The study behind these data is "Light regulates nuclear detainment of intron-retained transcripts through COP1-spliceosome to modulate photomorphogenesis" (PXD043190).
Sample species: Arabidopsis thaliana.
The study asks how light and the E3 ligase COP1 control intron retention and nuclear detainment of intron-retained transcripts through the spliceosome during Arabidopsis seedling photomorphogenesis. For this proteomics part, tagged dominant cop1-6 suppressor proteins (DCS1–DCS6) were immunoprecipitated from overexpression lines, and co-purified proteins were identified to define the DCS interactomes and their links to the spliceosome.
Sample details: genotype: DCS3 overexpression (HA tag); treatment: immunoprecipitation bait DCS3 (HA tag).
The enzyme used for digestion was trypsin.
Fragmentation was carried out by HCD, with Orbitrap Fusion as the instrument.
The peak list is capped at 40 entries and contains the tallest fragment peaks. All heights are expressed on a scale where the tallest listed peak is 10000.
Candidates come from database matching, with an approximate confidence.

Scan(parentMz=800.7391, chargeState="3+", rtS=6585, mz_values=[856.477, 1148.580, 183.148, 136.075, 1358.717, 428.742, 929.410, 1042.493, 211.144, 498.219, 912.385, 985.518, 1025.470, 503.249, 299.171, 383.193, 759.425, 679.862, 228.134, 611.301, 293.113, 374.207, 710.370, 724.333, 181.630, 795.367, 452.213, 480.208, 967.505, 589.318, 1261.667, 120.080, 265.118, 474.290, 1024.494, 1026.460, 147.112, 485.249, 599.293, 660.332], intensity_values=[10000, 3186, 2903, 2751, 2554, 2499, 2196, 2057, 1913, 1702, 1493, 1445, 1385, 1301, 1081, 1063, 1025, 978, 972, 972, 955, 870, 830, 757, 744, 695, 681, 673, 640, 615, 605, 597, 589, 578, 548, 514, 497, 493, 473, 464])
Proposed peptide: INAWNSDQLPIYEPGLDDIVK (99%)
Elemental formula: C109H166N26O35 | Calculated monoisotopic mass: 2399.2009 Da | Precursor error: -2.3 ppm | Share of listed intensity explained: 88% | Bonds covered: 14 of 20 | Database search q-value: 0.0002 | Source protein: UDP-glucose 6-dehydrogenase 4 (UGD4, Q9FM01) | Neutral mass: 2399.195 Da | Order not shown by the fragments: I1-N2, S6-Q8, G15-L16, D18-V20
Annotated peaks: 147.112 is y1, 474.290 is y4, 589.318 is y5, 759.425 is y7, 856.477 is y8, 428.742 is y8^2, 985.518 is y9, 1148.580 is y10, 1261.667 is y11, 1358.717 is y12, 679.862 is y12^2, 228.134 is b2, 299.171 is b3, 485.249 is b4, 599.293 is b5, 929.410 is b8, 1042.493 is b9, 967.505 is y9-H2O, 912.385 is b8-NH3, 1025.470 is b9-NH3, 183.148 is int LP-CO, 211.144 is int LP, 265.118 is int YE-CO, 293.113 is int YE, 374.207 is int PIY, 383.193 is int PGLD, 498.219 is int PGLDD, 503.249 is int PIYE, 611.301 is int PGLDDI, 136.075 is Y immonium